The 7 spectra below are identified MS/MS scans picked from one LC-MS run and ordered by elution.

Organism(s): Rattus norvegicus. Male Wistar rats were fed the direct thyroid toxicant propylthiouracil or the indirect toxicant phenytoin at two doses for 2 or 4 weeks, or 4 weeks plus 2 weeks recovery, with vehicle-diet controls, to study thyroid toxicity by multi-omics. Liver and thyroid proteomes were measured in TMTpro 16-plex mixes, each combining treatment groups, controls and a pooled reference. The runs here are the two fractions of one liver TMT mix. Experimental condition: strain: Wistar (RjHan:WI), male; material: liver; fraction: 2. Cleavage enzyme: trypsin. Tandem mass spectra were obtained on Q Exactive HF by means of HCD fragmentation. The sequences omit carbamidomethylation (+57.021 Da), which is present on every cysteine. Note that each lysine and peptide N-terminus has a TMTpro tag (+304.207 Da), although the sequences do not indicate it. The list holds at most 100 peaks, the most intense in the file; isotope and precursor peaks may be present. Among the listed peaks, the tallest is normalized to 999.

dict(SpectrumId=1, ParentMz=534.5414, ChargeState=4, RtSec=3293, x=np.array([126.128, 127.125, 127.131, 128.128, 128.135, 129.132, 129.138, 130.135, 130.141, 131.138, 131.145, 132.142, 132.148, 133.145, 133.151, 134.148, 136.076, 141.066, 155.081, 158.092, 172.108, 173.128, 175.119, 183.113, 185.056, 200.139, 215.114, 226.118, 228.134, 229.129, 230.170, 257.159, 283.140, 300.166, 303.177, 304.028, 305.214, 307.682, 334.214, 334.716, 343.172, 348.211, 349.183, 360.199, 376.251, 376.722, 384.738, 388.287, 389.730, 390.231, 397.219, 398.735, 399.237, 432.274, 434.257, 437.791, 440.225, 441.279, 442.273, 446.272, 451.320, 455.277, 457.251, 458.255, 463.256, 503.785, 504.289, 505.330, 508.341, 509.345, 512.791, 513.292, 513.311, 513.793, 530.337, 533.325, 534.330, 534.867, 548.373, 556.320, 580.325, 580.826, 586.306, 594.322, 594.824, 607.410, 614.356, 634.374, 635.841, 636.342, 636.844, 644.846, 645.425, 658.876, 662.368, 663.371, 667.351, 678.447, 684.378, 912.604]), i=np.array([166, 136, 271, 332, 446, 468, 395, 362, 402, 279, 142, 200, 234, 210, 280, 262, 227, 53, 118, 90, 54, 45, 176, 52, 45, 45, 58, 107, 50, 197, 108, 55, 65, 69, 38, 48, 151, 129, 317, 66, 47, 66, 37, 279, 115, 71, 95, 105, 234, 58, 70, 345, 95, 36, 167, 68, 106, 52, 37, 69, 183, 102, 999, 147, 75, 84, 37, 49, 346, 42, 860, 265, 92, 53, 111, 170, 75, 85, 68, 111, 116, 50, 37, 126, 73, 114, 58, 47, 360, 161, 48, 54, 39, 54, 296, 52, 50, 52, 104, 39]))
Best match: AHM(ox)VTLDYTVQVPGAGR (highly likely)
Calculated monoisotopic mass: 2134.1166 Da
Protein match: Glycine N-methyltransferase (Gnmt, P13255)
Taxon: Rattus norvegicus
Precursor neutral mass: 2134.136 Da
Annotated peaks:
ion	m/z
reporter ion	126.13
reporter ion	127.13
reporter ion	127.13
reporter ion	128.13
reporter ion	128.14
reporter ion	129.13
reporter ion	129.14
reporter ion	130.14
reporter ion	130.14
reporter ion	131.14
reporter ion	131.15
reporter ion	132.14
reporter ion	132.15
reporter ion	133.15
reporter ion	133.15
reporter ion	134.15
Y immonium	136.08
y1-NH3	158.09
y1	175.12
y2-NH3	215.11
internal PGA	226.12
y5^2	229.13
b2^2	257.16
internal PGAG	283.14
y3	303.18
tag ion	305.21
y4-NH3	343.17
y4	360.20
b1	376.25
y5-NH3	440.23
y5	457.25
y5+i	458.26
b2	513.31
y6	556.32
y7-NH3	667.35
y7	684.38

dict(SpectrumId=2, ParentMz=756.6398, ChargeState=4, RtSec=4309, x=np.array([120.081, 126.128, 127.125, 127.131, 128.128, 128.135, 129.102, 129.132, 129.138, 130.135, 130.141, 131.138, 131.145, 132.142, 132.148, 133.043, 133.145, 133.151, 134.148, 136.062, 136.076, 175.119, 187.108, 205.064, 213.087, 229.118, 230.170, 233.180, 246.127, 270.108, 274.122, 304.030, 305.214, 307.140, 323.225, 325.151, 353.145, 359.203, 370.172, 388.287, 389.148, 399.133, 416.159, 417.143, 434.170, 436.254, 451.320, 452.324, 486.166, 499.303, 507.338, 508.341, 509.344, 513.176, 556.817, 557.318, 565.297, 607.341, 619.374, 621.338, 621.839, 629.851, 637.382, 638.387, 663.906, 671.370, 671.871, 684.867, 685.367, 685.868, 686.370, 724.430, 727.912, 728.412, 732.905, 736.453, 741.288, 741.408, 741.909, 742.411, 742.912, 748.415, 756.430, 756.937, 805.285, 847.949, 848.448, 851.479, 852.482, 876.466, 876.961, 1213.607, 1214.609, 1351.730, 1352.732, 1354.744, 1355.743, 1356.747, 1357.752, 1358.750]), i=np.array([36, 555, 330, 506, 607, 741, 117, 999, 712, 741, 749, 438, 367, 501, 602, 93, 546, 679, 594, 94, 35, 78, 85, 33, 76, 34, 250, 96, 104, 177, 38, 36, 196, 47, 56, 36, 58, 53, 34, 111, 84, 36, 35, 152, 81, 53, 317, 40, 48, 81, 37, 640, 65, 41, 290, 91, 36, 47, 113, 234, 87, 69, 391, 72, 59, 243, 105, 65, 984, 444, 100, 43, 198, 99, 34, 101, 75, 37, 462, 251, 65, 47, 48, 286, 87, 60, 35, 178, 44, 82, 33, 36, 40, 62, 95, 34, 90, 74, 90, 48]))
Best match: MEKDEQIPDGM(ox)CIDVEGK isolated at M+1 (almost certain)
Calculated monoisotopic mass: 3021.5279 Da
Protein match: Regucalcin (Rgn, Q03336)
Taxon: Rattus norvegicus
Precursor neutral mass: 3022.530 Da (M+1 peak)
Annotated peaks:
ion	m/z
reporter ion	126.13
reporter ion	127.13
reporter ion	127.13
reporter ion	128.13
reporter ion	128.14
reporter ion	129.13
reporter ion	129.14
reporter ion	130.14
reporter ion	130.14
reporter ion	131.14
reporter ion	131.15
reporter ion	132.14
reporter ion	132.15
C(cam) immonium	133.04
reporter ion	133.15
reporter ion	133.15
reporter ion	134.15
internal GM(ox)	205.06
internal PD	213.09
internal ID	229.12
internal CI-CO	246.13
internal PDG	270.11
internal CI	274.12
tag ion	305.21
internal CID	389.15
internal PDGM(ox)	417.14
b1	436.25
y1	451.32
y1+i	452.32
b3^2	499.30
y2	508.34
y2+i	509.34
b4^2	556.82
b4^2+i	557.32
b2	565.30
y3-H2O	619.37
b5^2	621.34
b5^2+i	621.84
y3	637.38
y3+i	638.39
b6^2	685.37
b6^2+i	685.87
b6^2+2i	686.37
b7-H2O^2	732.91
y4	736.45
b7^2	741.91
b7^2+i	742.41
b7^2+2i	742.91
b9^2	847.95
b9^2+i	848.45
y5	851.48
y5+i	852.48
b10^2	876.47
b10^2+i	876.96

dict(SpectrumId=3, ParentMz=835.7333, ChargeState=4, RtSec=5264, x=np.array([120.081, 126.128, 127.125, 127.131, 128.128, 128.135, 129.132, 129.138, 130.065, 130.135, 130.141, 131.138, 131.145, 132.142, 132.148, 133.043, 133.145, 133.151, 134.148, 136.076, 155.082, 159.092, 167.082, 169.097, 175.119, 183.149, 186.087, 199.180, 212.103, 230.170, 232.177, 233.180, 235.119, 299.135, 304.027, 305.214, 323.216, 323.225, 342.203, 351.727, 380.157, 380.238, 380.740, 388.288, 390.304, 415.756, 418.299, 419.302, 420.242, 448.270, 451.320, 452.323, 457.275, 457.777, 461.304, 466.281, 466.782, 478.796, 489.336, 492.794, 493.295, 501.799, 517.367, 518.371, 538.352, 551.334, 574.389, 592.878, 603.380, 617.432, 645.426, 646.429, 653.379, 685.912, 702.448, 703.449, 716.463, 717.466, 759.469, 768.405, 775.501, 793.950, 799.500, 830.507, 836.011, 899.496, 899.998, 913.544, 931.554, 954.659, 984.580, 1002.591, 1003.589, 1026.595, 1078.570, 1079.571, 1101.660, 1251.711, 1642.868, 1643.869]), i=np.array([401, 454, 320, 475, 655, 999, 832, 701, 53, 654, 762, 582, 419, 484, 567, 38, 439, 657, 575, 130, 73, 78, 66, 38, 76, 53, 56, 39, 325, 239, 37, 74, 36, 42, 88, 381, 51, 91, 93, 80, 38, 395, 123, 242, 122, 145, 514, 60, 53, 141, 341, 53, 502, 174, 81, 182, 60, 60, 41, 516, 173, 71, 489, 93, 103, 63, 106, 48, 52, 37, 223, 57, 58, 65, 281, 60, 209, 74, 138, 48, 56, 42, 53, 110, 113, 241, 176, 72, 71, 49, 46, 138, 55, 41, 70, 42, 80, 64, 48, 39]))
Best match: LVGQGATAVLLDVPNSEGETEAKK isolated at M+1 (almost certain)
Calculated monoisotopic mass: 3337.8915 Da
Protein match: 3-hydroxyacyl-CoA dehydrogenase type-2 (Hsd17b10, O70351)
Taxon: Rattus norvegicus
Precursor neutral mass: 3338.904 Da (M+1 peak)
Annotated peaks:
ion	m/z
reporter ion	126.13
reporter ion	127.13
reporter ion	127.13
reporter ion	128.13
reporter ion	128.14
reporter ion	129.13
reporter ion	129.14
reporter ion	130.14
reporter ion	130.14
reporter ion	131.14
reporter ion	131.15
reporter ion	132.14
reporter ion	132.15
reporter ion	133.15
reporter ion	133.15
reporter ion	134.15
internal PNS	299.14
tag ion	305.21
internal LLD	342.20
a1	390.30
b1	418.30
b1+i	419.30
y1	451.32
y1+i	452.32
b2	517.37
b2+i	518.37
b3	574.39
y5^2	592.88
y7^2	685.91
b4	702.45
b4+i	703.45
b5	759.47
y9^2	793.95
b6	830.51
y11^2	899.50
y11^2+i	900.00
b7-H2O	913.54
b7	931.55
y3	954.66
b8-H2O	984.58
b8	1002.59
b8+i	1003.59
b9	1101.66

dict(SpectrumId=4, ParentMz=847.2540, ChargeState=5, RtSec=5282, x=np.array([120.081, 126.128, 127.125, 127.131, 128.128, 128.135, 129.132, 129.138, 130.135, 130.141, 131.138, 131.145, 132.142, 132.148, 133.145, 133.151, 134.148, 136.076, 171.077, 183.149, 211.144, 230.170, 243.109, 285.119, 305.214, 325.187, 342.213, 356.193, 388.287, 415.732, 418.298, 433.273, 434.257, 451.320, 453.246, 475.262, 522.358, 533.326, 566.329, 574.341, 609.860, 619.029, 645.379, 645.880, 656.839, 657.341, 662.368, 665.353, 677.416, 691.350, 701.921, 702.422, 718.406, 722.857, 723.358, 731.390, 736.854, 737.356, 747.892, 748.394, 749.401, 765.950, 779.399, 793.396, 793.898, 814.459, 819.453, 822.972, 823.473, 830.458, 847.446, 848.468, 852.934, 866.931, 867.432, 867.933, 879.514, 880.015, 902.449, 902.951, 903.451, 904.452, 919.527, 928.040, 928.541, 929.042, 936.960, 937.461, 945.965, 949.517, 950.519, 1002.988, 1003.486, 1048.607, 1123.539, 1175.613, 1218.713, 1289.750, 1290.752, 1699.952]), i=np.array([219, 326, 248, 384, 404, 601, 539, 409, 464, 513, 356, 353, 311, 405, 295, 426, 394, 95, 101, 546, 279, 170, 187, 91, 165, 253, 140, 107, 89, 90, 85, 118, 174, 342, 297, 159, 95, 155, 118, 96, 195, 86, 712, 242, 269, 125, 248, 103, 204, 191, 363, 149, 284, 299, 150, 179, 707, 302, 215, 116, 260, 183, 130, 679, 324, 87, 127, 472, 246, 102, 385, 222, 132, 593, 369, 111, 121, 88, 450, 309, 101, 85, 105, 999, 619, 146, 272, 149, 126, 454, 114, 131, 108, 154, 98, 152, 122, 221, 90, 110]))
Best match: EVESVTPEHCIFASNTSALPINQIAAVSQRPEK isolated at M+1 (almost certain)
Calculated monoisotopic mass: 4230.2240 Da
Protein match: Trifunctional enzyme subunit alpha, mitochondrial (Hadha, Q64428)
Taxon: Rattus norvegicus
Precursor neutral mass: 4231.234 Da (M+1 peak)
Annotated peaks:
ion	m/z
F immonium	120.08
reporter ion	126.13
reporter ion	127.13
reporter ion	127.13
reporter ion	128.13
reporter ion	128.14
reporter ion	129.13
reporter ion	129.14
reporter ion	130.14
reporter ion	130.14
reporter ion	131.14
reporter ion	131.15
reporter ion	132.14
reporter ion	132.15
reporter ion	133.15
reporter ion	133.15
reporter ion	134.15
internal LP-CO	183.15
internal LP	211.14
internal NQ	243.11
tag ion	305.21
internal PIN	325.19
internal INQ	356.19
b1	434.26
y1	451.32
internal PINQ	453.25
b2	533.33
internal PINQI	566.33
y7^2	574.34
y8^2	609.86
y14^3	619.03
y9^2	645.38
y9^2+i	645.88
b9^2	656.84
b9^2+i	657.34
b3	662.37
y3	677.42
y10^2	701.92
y10^2+i	702.42
b4-H2O	731.39
b10^2	736.85
b10^2+i	737.36
b4	749.40
y11^2	765.95
b11^2	793.40
b11^2+i	793.90
y12-NH3^2	814.46
y12^2	822.97
y12^2+i	823.47
b5-H2O	830.46
b12^2	866.93
b12^2+i	867.43
b12^2+2i	867.93
y13^2	879.51
y13^2+i	880.02
b13^2	902.45
b13^2+i	902.95
b13^2+2i	903.45
y14-NH3^2	919.53
y14^2	928.04
y14^2+i	928.54
y14^2+2i	929.04
b14-H2O^2	936.96
b14-H2O^2+i	937.46
b14^2	945.97
b6	949.52
b6+i	950.52
b15^2	1002.99
b15^2+i	1003.49
y6	1048.61
b18-H2O^2	1123.54
b8	1175.61
y8	1218.71
y9	1289.75
y9+i	1290.75

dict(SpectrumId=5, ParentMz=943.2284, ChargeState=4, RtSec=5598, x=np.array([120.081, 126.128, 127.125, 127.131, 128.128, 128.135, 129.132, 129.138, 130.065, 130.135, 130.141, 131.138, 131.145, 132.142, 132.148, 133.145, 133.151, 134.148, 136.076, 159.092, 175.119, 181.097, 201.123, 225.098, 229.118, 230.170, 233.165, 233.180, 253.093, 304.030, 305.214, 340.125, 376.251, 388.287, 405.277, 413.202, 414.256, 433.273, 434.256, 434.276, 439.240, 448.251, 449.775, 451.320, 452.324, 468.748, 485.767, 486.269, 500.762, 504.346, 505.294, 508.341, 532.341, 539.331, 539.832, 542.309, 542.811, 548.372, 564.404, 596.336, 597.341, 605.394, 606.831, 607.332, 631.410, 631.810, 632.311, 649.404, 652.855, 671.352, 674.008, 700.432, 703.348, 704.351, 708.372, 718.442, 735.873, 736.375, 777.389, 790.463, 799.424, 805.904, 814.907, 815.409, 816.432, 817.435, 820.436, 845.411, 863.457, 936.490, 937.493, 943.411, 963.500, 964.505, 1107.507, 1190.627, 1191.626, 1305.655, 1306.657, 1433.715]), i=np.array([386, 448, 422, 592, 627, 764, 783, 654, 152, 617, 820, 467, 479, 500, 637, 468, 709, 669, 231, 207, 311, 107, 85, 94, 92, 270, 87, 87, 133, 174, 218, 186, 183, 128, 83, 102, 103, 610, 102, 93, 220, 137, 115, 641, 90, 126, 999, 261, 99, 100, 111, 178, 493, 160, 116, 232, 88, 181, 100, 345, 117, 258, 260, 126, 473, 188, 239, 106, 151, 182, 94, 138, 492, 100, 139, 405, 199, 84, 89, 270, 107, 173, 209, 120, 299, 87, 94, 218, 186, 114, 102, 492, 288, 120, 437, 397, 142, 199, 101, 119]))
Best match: QVVSHDLEEETGLHTGWIQN(deam)GGLFIASNQQR isolated at M+1 (highly likely)
Calculated monoisotopic mass: 3767.8828 Da
Protein match: Sarcosine dehydrogenase, mitochondrial (Sardh, Q64380)
Taxon: Rattus norvegicus
Precursor neutral mass: 3768.884 Da (M+1 peak)
Annotated peaks:
ion	m/z
F immonium	120.08
reporter ion	126.13
reporter ion	127.13
reporter ion	127.13
reporter ion	128.13
reporter ion	128.14
reporter ion	129.13
reporter ion	129.14
reporter ion	130.14
reporter ion	130.14
reporter ion	131.14
reporter ion	131.15
reporter ion	132.14
reporter ion	132.15
reporter ion	133.15
reporter ion	133.15
reporter ion	134.15
W immonium	159.09
y1	175.12
internal DL-CO	201.12
internal SH	225.10
internal DL	229.12
internal HD	253.09
tag ion	305.21
internal SHD	340.13
a1	405.28
b1	433.27
b1+i	434.28
b6^2	485.77
b6^2+i	486.27
a2	504.35
b2	532.34
b7^2	542.31
b7^2+i	542.81
b8^2	606.83
b8^2+i	607.33
b3	631.41
y5	632.31
b9^2	671.35
b4-H2O	700.43
y6	703.35
y6+i	704.35
b4	718.44
b10^2	735.87
b10^2+i	736.38
b11-H2O^2	777.39
b12-H2O^2	805.90
b12^2	814.91
b12^2+i	815.41
y7	816.43
y7+i	817.44
y8	963.50
y8+i	964.51
y11	1190.63
y11+i	1191.63
y12	1305.66
y12+i	1306.66
y13	1433.72

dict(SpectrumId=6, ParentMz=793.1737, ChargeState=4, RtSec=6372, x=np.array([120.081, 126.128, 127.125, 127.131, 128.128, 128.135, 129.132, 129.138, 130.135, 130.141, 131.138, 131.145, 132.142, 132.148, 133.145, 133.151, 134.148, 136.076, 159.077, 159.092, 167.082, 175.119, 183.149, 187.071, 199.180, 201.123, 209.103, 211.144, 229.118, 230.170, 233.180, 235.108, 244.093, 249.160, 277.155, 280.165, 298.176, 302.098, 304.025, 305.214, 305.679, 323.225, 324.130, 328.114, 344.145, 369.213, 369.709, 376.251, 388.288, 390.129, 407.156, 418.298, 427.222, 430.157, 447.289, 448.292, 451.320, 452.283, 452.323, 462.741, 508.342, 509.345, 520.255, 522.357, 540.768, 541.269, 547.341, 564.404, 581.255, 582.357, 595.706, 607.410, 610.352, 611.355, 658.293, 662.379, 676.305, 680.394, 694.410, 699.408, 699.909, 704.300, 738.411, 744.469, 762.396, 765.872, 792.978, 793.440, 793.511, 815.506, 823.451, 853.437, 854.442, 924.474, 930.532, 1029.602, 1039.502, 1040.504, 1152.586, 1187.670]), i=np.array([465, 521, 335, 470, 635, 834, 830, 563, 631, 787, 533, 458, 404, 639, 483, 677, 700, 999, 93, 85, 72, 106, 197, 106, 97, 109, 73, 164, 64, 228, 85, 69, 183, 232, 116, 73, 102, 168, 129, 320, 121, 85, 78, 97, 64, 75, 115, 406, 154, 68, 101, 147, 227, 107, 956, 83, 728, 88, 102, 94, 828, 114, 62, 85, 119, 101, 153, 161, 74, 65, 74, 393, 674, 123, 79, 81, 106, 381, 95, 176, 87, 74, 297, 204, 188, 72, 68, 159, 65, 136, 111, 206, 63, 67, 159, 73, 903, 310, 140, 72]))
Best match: AAYQDADIYILDDPLSAVDAHVGK isolated at M+1 (almost certain)
Calculated monoisotopic mass: 3167.6636 Da
Precursor neutral mass: 3168.666 Da (M+1 peak)
Annotated peaks:
ion	m/z
reporter ion	126.13
reporter ion	127.13
reporter ion	127.13
reporter ion	128.13
reporter ion	128.14
reporter ion	129.13
reporter ion	129.14
reporter ion	130.14
reporter ion	130.14
reporter ion	131.14
reporter ion	131.15
reporter ion	132.14
reporter ion	132.15
reporter ion	133.15
reporter ion	133.15
reporter ion	134.15
Y immonium	136.08
internal SA	159.08
internal PL-CO	183.15
internal DA	187.07
internal LS	201.12
internal AH	209.10
internal PL	211.14
internal DI	229.12
internal AY	235.11
internal QD	244.09
internal IY-CO	249.16
internal IY	277.16
internal PLS-H2O	280.17
internal PLS	298.18
internal DAD	302.10
tag ion	305.21
internal DAH	324.13
internal DDP	328.11
internal LDD	344.15
internal PLSA	369.21
b1	376.25
internal YQD	407.16
internal QDAD	430.16
b2	447.29
b2+i	448.29
y1	451.32
y1+i	452.32
y2	508.34
y2+i	509.35
a3	582.36
y3	607.41
b3	610.35
b3+i	611.36
y11^2	699.41
y11^2+i	699.91
b4	738.41
y4	744.47
y5	815.51
b5	853.44
b5+i	854.44
b6	924.47
y6	930.53
y7	1029.60
b7	1039.50
b7+i	1040.50
b8	1152.59
y9	1187.67

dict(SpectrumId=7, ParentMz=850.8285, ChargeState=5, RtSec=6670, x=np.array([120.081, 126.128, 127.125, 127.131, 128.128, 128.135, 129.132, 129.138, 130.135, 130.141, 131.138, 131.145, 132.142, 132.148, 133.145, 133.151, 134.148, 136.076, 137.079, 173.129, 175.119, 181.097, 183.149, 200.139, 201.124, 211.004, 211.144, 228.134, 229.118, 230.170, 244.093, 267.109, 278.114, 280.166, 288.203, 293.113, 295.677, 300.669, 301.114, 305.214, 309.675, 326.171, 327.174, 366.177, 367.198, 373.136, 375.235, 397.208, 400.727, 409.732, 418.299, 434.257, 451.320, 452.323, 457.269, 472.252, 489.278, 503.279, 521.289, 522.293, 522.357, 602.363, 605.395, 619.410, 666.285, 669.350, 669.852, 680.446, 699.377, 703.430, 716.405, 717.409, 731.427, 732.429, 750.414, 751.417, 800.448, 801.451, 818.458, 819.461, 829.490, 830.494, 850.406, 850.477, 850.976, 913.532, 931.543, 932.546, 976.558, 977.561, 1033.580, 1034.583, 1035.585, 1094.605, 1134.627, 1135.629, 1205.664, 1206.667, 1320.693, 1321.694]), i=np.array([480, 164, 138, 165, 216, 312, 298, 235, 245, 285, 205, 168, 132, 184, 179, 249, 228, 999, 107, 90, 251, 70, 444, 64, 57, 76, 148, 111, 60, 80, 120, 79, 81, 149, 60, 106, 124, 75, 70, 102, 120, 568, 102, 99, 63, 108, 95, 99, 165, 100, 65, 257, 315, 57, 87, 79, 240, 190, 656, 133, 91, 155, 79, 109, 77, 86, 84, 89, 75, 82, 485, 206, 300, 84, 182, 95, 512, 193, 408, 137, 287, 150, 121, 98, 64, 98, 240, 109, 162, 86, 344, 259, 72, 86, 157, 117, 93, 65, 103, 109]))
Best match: ESPLSLYNEELVSM(ox)NVQGDYEPIDATGFININSLR isolated at M+2 (almost certain)
Calculated monoisotopic mass: 4247.0905 Da
Protein match: Argininosuccinate synthase (Ass1, P09034)
Taxon: Rattus norvegicus
Precursor neutral mass: 4249.106 Da (M+2 peak)
Annotated peaks:
ion	m/z
F immonium	120.08
reporter ion	126.13
reporter ion	127.13
reporter ion	127.13
reporter ion	128.13
reporter ion	128.14
reporter ion	129.13
reporter ion	129.14
reporter ion	130.14
reporter ion	130.14
reporter ion	131.14
reporter ion	131.15
reporter ion	132.14
reporter ion	132.15
reporter ion	133.15
reporter ion	133.15
reporter ion	134.15
Y immonium	136.08
Y immonium+i	137.08
internal LS-CO	173.13
y1	175.12
internal PL-CO	183.15
internal VQ-CO	200.14
internal LS	201.12
internal PL	211.14
internal VQ	228.13
internal ID	229.12
internal NE	244.09
internal YN	278.11
y2	288.20
internal YE	293.11
internal QGD	301.11
tag ion	305.21
internal PID	326.17
internal PID+i	327.17
internal NEE	373.14
y3	375.24
internal PIDA	397.21
b1	434.26
y4-NH3	472.25
y4	489.28
b2-H2O	503.28
b2	521.29
b2+i	522.29
y5	602.36
y6-NH3	699.38
a4	703.43
y6	716.41
y6+i	717.41
b4	731.43
b4+i	732.43
b5-H2O	800.45
b5-H2O+i	801.45
b5	818.46
b5+i	819.46
y7	829.49
y7+i	830.49
b6-H2O	913.53
b6	931.54
b6+i	932.55
y8	976.56
y8+i	977.56
y9	1033.58
y9+i	1034.58
y9+2i	1035.59
b7	1094.61
y10	1134.63
y10+i	1135.63
y11	1205.66
y11+i	1206.67
y12	1320.69
y12+i	1321.69